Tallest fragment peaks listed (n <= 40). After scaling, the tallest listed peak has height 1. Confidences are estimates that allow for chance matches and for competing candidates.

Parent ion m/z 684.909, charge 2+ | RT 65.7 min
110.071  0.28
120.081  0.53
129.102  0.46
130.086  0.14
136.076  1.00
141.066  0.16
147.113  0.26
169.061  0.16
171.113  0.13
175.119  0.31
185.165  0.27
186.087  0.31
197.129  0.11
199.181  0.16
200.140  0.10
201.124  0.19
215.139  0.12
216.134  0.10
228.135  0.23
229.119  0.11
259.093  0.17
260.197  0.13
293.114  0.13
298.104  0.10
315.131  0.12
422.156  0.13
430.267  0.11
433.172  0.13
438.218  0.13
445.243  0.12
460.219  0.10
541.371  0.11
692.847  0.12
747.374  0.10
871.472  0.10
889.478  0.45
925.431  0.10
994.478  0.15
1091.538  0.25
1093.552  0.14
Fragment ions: 147.11 (y1); 260.20 (y2); 129.10 (y1-H2O); 130.09 (y1-NH3); 185.17 (a2)
Proposed sequence: VIQDEALNIIIK
Est. probability: 0.50
Also possible: -

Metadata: Peptides were generated by digestion with trypsin. Mass spectrometer Orbitrap Exploris 480, fragmentation HCD.